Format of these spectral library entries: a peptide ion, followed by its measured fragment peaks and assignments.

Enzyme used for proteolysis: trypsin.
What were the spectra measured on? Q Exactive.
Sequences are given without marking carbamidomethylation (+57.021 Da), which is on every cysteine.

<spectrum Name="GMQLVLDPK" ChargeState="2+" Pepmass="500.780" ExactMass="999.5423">
<masses>101.068 101.108 102.056 104.053 110.072 113.072 115.087 116.071 120.082 129.066 129.103 130.087 136.076 141.066 147.113 161.075 173.129 175.119 185.091 185.165 189.070 196.144 197.130 201.124 206.096 209.056 209.128 213.160 224.140 225.124 226.156 227.066 242.151 244.093 244.166 253.167 260.108 284.088 296.196 315.177 317.128 323.208 324.191 328.188 341.219 359.193 372.187 410.129 425.247 427.304 430.205 442.279 472.278 551.321 555.360 571.348 583.359 642.402 682.430 684.429 699.414 756.442 795.460 926.425</masses>
<heights>27 1 3 3 4 52 1 1 6 1 21 9 10 3 18 21 1 7 1 6 7 3 6 2 2 4 2 6 4 3 12 6 7 1 100 1 1 3 1 3 12 3 3 2 4 5 1 2 2 7 1 14 4 8 5 8 6 1 1 7 2 1 1 1</heights>
<label>"" "K immonium" "" "M immonium" "" "" "" "" "" "" "y1-H2O" "y1-NH3" "" "" "y1" "a2" "" "" "" "internal-LV-CO" "b2" "" "" "" "" "" "" "internal-LV" "" "" "y2-H2O" "" "internal-QL" "" "y2" "" "internal-MQ" "" "" "" "b3" "" "" "internal-VLD" "internal-QLV" "y3" "" "" "" "" "" "" "y4" "" "" "y5" "" "" "" "y6" "" "" "y7-NH3" ""</label>
</spectrum>
Probability: 0.99